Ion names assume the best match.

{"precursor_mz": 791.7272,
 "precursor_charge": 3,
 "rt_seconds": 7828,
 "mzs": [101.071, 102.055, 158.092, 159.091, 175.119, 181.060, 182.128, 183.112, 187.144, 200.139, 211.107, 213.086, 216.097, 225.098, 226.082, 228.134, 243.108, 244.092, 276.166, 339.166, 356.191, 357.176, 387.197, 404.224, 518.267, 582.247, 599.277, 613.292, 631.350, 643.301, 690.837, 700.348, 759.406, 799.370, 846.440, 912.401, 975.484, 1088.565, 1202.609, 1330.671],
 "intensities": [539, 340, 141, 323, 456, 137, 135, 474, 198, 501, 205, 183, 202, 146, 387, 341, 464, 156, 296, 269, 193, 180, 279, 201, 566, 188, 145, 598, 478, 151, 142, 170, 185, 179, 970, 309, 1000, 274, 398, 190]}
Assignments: y1 +R = 175.119; y2 +T = 276.166; y3 +Q = 404.224; y4 +N = 518.267; y5 +L = 631.350; y6 +Q = 759.406; y7 +S = 846.440; y8 +E = 975.484; y9 +L = 1088.565; y10 +N = 1202.609; y11 +Q = 1330.671; b2 +QV = 228.134; b3 +E = 357.176; b5 +NQ = 599.277; y1-NH3 = 158.092; y3-NH3 = 387.197; b2-NH3 = 211.107; b3-H2O = 339.166; b5-NH3 = 582.247; b8-H2O = 912.401; a1 = 101.071; a2 = 200.139; int. SQ = 216.097; int. EN-H2O = 226.082; int. NQ = 243.108; int. EN = 244.092; int. IQN = 356.191; imm E = 102.055
Best hit: QVENQTETIQNLESQLNQTR
Certainty: 0.99
PTMs: none
Calculated mass: 2372.1568 Da
Error: +1.3 ppm
Matched intensity: 78%
Backbone bonds with an ion: 14 of 19
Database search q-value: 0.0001
Measured neutral mass: 2372.160 Da

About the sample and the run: This one is from Brugia malayi. Sample conditions: material: whole worms; time: adult male; treatment: PNGase F deglycosylation in 18O water; extract: total tryptic peptides (no enrichment). Digested with trypsin. The instrument was Q Exactive.